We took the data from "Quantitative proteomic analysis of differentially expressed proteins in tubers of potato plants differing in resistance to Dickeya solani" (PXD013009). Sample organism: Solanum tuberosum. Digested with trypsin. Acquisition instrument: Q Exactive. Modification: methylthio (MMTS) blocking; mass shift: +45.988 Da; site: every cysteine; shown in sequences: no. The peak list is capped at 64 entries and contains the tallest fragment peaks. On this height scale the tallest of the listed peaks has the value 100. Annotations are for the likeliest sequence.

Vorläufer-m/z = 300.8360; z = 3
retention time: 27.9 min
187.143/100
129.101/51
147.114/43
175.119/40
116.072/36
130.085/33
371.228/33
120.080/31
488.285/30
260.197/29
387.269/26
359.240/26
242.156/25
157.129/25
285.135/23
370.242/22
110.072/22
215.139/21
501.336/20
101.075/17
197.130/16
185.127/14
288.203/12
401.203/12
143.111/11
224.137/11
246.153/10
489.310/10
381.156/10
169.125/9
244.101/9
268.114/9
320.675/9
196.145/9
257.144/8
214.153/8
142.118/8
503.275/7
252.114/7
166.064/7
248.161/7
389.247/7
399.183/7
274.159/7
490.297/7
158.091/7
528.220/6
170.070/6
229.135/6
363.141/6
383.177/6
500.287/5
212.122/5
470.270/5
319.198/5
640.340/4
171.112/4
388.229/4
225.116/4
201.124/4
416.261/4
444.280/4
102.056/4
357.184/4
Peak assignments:
- immonium E, 102.056
- immonium H, 110.072
- immonium F, 120.080
- y1-H2O, 129.101
- y1-NH3, 130.085
- y1, 147.114
- y2, 260.197
- y5++, 320.675
- y3-H2O, 371.228
- y3, 389.247
- y4, 503.275
- internal FHNE, 528.220
- y5, 640.340
Sequence: IFHNELK (confidence 0.98)
Modifications: none; Elemental formula: C42H65N11O11; Matched intensity: 29%; Cleavages seen: 5 of 6; Stretches of unproven order: I1-F2